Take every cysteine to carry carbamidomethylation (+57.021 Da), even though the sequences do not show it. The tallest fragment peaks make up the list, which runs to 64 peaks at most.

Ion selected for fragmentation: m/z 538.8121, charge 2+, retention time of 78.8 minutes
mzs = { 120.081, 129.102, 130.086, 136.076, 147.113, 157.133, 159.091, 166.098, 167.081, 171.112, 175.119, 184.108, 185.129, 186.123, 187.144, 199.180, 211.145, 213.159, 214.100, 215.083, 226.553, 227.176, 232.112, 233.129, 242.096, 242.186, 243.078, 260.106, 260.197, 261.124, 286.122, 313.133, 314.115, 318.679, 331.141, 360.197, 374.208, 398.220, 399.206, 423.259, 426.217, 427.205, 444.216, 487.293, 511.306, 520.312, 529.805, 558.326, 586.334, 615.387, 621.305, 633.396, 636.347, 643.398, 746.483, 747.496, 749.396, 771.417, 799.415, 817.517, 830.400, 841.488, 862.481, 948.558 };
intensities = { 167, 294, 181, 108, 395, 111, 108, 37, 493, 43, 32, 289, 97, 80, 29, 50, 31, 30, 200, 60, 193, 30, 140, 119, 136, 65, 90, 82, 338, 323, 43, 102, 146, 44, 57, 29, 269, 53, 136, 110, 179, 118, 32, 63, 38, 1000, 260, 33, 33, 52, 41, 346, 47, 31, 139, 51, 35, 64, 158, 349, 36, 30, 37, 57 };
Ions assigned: y1-18 = 129.102 | y1-17 = 130.086 | immonium Y = 136.076 | y1 = 147.113 | int. AL-28 = 157.133 | int. AL = 185.129 | int. LL-28 = 199.180 | int. LP = 211.145 | int. LL = 227.176 | a2 = 232.112 | int. PY-28 = 233.129 | b2-18 = 242.096 | y2-18 = 242.186 | b2-17 = 243.078 | b2 = 260.106 | y2 = 260.197 | int. PY = 261.124 | b3-18 = 313.133 | b3-17 = 314.115 | b3 = 331.141 | int. LPY = 374.208 | y3 = 423.259 | b4-18 = 426.217 | b4-17 = 427.205 | int. LLPY = 487.293 | y4 = 520.312 | precursor-18(2+) = 529.805 | y5 = 633.396 | b6-18 = 636.347 | y6 = 746.483 | b7-18 = 799.415 | y7 = 817.517 | y8 = 948.558
Peptide call: QMALLPYLK
Probability correct: 99%
Not ruled out: n/a
Precursor mass error: -0.3 ppm
Share of listed intensity explained: 70%
Backbone bonds with an ion: 8 of 8
Protein's organism: Fervidobacterium pennivorans
Neutral mass: 1075.610 Da
Stretches of unproven order: none

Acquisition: The sample was sourced from Fervidobacterium pennivorans DSM 9078. Conditions of this sample: strain: DSM 9078; genome: CP003260. Proteolysis was carried out with trypsin. Data were collected on Orbitrap Exploris 480.